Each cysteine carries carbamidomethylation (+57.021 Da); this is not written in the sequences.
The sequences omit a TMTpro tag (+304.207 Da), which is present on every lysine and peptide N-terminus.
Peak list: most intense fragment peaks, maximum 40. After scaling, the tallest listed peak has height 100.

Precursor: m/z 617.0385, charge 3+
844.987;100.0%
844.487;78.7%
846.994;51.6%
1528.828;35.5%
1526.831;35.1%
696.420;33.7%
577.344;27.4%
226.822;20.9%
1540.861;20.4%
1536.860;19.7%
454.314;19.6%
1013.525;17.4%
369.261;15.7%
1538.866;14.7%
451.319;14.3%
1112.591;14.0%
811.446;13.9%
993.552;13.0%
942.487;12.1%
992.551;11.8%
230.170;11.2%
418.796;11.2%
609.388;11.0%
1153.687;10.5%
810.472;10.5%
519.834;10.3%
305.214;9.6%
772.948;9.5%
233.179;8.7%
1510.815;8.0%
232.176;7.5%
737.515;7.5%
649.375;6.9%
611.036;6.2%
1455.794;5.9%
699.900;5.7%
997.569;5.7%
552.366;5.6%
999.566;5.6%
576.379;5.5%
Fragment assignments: {"696.420": "y4", "577.344": "b5++", "454.314": "b3++", "1013.525": "y7", "369.261": "b1++", "451.319": "y1", "1112.591": "y8", "811.446": "y5", "942.487": "y6", "418.796": "b2++", "609.388": "y3", "1153.687": "b5", "519.834": "b4++", "305.214": "tag ion", "737.515": "b1", "649.375": "b7++", "611.036": "precursor-H2O+++", "699.900": "b8++", "552.366": "y2"}
Top candidate: KVAMDSGTK (confidence 0.99)
Modified residues: only the fixed ones
Precursor mass error: -1.3 ppm
Explained intensity: 34%
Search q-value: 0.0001
Protein match: Prepilin-type N-terminal cleavage/methylation domain-containing protein (Bd2725, Q6MJP5)
Location: 39-47
Species: Bdellovibrio bacteriovorus
Residues the ladder does not order: none

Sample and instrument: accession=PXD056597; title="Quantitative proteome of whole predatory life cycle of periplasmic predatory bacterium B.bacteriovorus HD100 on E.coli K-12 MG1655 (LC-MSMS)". Taxon: Bdellovibrio bacteriovorus HD100. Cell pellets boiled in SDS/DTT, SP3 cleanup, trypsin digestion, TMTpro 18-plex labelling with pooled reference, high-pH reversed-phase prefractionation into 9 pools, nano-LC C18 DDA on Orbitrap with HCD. Sample details: strain: HD100 and K-12 MG1655; material: cell pellet; genotype: wild type; medium: Ca/HEPES buffer. The digestion used trypsin. Run on Orbitrap Fusion Lumos.